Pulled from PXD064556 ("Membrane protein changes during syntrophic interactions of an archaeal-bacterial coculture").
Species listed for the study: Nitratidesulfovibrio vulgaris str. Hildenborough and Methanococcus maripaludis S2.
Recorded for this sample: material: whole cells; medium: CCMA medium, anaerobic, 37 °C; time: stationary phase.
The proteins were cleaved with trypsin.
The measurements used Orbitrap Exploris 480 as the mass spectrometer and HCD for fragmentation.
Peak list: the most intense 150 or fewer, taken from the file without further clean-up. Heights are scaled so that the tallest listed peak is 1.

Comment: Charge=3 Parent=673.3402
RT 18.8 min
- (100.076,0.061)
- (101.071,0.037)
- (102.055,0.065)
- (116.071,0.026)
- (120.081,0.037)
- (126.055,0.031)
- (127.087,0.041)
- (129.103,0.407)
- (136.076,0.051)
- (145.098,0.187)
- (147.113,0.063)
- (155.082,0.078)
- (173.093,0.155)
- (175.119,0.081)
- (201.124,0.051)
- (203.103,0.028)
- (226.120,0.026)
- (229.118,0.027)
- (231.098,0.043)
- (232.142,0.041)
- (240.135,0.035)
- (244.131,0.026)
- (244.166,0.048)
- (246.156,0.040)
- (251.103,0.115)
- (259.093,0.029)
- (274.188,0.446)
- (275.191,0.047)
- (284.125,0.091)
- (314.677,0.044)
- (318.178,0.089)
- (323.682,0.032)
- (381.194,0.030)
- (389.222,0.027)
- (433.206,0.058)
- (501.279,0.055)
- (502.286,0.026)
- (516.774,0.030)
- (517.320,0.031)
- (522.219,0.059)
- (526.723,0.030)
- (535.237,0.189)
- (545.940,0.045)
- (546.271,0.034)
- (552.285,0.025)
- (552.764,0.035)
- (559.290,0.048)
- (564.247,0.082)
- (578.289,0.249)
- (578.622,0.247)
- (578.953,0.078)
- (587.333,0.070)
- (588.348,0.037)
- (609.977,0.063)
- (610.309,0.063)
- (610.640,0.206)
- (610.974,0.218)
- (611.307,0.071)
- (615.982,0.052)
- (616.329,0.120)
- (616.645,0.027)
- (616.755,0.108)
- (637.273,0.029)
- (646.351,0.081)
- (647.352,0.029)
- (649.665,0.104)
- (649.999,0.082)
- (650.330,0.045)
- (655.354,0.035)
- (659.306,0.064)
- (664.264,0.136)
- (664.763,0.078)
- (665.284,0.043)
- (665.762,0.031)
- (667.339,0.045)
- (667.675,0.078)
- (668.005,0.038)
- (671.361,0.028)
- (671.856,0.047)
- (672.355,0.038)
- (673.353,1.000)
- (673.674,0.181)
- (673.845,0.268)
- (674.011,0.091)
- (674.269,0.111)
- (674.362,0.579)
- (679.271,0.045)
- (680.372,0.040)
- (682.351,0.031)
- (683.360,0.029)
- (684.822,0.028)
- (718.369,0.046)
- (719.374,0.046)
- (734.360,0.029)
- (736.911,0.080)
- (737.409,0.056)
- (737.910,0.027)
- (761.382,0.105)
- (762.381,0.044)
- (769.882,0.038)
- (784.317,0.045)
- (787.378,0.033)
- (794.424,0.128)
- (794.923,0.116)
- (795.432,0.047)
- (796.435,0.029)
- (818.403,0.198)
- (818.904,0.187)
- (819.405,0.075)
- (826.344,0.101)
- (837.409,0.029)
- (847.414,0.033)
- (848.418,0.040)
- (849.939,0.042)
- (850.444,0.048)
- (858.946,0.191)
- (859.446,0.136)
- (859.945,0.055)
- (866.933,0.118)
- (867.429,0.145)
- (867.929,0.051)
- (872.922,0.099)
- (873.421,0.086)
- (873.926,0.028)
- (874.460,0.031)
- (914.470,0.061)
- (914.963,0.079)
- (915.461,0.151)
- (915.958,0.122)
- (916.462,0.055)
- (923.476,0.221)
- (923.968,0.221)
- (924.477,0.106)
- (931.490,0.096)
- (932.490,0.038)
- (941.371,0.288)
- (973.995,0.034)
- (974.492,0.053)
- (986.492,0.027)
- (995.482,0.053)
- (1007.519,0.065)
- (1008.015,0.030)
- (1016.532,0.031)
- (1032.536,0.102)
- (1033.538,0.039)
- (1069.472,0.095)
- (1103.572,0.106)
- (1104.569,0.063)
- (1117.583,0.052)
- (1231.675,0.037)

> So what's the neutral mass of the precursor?
Neutral mass: 2016.999 Da; formula: (m/z − 1.00728) × 3.

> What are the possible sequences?
1) ATEEDLQKATGLDEKDVR - 0.99

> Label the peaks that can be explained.
101.071 immonium Q | 102.055 immonium E | 145.098 a2 | 155.082 b2-18 | 173.093 b2 | 175.119 y1 | 274.188 y2 | 275.191 y2 13C | 284.125 b3-18 | 314.677 y5-18^2 | 323.682 y5^2 | 381.194 y6^2 | 389.222 y3 | 516.774 y9^2 | 517.320 y4 | 552.285 y10^2 | 615.982 y16^3 | 616.329 y11^2 | 646.351 y5 | 647.352 y5 13C | 649.665 y17^3 | 649.999 y17^3 13C | 650.330 y17^3 13C2 | 667.339 precursor-18^3 | 667.675 precursor-17^3 | 668.005 precursor-17^3 13C | 671.361 y12-18^2 | 680.372 y12^2 | 736.911 y13^2 | 737.409 y13^2 13C | 737.910 y13^2 13C2 | 761.382 y6 | 762.381 y6 13C | 794.424 y14^2 | 794.923 y14^2 13C | 849.939 y15-18^2 | 850.444 y15-17^2 | 858.946 y15^2 | 859.446 y15^2 13C | 859.945 y15^2 13C2 | 872.922 b16^2 | 873.421 b16^2 13C | 873.926 b16^2 13C2 | 874.460 y7 | 914.470 y8-17 | 914.963 y16-17^2 | 915.461 y16-17^2 13C | 915.958 y16-17^2 13C2 | 916.462 y16-17^2 13C3 | 923.476 y16^2 | 931.490 y8 | 932.490 y8 13C | 973.995 y17^2 | 974.492 y17^2 13C | 986.492 b9 | 1032.536 y9 | 1033.538 y9 13C | 1103.572 y10 | 1104.569 y10 13C | 1231.675 y11